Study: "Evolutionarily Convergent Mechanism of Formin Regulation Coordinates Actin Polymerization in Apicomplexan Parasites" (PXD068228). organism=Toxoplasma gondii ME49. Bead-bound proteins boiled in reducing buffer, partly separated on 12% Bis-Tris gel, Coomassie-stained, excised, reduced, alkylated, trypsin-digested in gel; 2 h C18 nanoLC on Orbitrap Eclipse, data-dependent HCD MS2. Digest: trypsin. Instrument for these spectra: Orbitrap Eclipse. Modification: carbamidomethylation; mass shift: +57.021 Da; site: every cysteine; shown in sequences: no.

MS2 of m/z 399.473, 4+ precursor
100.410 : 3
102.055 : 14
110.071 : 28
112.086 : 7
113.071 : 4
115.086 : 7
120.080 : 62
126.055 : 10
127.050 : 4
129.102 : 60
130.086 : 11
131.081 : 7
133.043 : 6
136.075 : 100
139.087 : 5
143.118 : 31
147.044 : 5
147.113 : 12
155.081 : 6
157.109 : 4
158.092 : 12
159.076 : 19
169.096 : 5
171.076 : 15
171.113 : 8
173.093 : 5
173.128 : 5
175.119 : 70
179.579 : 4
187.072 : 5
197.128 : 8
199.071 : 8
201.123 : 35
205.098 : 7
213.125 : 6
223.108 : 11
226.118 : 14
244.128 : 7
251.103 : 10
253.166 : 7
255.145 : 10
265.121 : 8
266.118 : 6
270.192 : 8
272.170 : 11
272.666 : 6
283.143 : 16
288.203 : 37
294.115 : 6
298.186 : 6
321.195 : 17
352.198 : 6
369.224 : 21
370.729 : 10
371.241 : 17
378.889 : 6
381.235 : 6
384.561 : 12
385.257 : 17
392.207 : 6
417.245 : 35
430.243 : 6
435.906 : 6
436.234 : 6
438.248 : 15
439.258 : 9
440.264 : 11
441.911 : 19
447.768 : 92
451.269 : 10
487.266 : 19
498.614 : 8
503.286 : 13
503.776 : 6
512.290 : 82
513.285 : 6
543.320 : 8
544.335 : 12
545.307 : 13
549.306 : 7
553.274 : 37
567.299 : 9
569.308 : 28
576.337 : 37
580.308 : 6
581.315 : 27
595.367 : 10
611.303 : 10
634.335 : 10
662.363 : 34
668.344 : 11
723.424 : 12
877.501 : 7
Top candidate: TGLGDKEGPGAARPIR
P(correct): 0.99
Molecular formula: C67H115N23O22 | Calculated monoisotopic mass: 1593.8587 Da | Intensity explained: 39% | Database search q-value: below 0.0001 | From protein: Uncharacterized protein (TGME49_313270, S8G2W7) | Precursor neutral mass: 1593.863 Da
Assigned peaks:
y9++: 447.768
y10++: 512.290
y1: 175.119
y2: 288.203
y11++: 576.337
y13++: 662.363
y13+++: 441.911
b2: 159.076
y3: 385.257
int GPGA: 283.143
imm(E): 102.055
int PGA: 226.118
y10-H2O++: 503.286
y11+++: 384.561
y1-NH3: 158.092
y7-NH3: 723.424
y5-NH3: 595.367
y7++: 370.729
y9-NH3++: 439.258
y15+++: 498.614
y2-H2O: 270.192
y9-NH3: 877.501
a2: 131.081
imm(R-NH3): 112.086
y10-NH3++: 503.776
y5-NH3++: 298.186
y1-H2O: 157.109